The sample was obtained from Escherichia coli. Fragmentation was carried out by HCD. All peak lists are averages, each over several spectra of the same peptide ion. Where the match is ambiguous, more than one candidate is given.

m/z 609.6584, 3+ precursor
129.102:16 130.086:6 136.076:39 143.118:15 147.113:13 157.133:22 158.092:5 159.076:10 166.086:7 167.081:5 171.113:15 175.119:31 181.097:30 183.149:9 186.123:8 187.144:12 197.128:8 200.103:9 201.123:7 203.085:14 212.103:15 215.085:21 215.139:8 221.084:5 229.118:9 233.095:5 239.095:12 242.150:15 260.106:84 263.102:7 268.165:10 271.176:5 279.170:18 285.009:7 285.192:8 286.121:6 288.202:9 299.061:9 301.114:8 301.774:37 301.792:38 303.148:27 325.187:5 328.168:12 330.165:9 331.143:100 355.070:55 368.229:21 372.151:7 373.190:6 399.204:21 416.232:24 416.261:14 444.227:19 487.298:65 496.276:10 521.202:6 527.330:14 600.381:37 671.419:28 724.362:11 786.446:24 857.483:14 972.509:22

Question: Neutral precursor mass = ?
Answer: Evaluating 3 × (m/z − 1.00728) gives 1825.953 Da.

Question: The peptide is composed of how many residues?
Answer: Its length is 18 residues.

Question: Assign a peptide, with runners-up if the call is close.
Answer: VAGQDVATLDADALAQLR
Reliability: firm, 99%
Other possibilities: none in contention

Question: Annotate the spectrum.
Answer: y4+ at 487.30 | y5+ at 600.38 | y1+ at 175.12 | y6+ at 671.42 | y7+ at 786.45 | y9+ at 972.51 | b2+ at 171.11 | a2+ at 143.12 | y3+ at 416.26 | y8+ at 857.48 | b8-H2O+ at 724.36 | y2+ at 288.20 | TLD internal at 330.17 | GQD internal at 301.11 | AGQD internal at 372.15 | y2-NH3+ at 271.18 | y1-NH3+ at 158.09

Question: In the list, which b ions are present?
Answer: b2.